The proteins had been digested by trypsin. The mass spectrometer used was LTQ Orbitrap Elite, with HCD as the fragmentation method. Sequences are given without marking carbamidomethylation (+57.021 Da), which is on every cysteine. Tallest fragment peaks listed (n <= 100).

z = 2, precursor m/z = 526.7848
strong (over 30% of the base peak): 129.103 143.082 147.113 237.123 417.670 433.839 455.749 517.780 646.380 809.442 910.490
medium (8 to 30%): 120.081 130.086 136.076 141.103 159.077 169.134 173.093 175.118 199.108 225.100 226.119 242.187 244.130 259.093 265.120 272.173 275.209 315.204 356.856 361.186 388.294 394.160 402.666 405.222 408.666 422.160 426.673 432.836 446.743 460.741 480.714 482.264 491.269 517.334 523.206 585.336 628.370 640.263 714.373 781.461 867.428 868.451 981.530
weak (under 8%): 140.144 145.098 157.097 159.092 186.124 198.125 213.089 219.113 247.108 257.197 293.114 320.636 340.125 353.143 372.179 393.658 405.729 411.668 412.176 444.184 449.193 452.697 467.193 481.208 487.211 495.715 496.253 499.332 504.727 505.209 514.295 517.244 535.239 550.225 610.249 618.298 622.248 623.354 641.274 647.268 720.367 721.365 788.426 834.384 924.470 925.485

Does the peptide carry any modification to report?
Nope.

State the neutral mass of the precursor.
1051.555 Da, i.e. (m/z − 1.00728) × 2.

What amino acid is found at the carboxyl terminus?
K (lysine).

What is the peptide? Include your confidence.
AATYEEIKK [near certain, 99%]

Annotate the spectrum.
y1 147.113, y2 275.209, y3 388.294, y4 517.334, y5 646.380, y6 809.442, y6++ 405.222, y7 910.490, y7++ 455.749, y8 981.530, y8++ 491.269, b2 143.082, b3 244.130, y1-H2O 129.103, y1-NH3 130.086, y2-H2O 257.197, y5-H2O 628.370, y7-H2O++ 446.743, y8-H2O++ 482.264, b3-H2O 226.119, b6-H2O 647.268, parent-H2O++ 517.780, int AT-CO 145.098, int AT 173.093, int TY-CO 237.123, int IK 242.187, int TY-H2O 247.108, int EE 259.093, int TY 265.120, int YE 293.114, int EEI 372.179, int TYE 394.160, int YEE 422.160, int TYEE 523.206, int YEEI 535.239, immonium Y 136.076

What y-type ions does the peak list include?
y1, y2, y3, y4, y5, y6, y7 and y8.

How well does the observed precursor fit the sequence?
The calculated m/z equals 526.7848; accordingly, the error equals +0.1 ppm.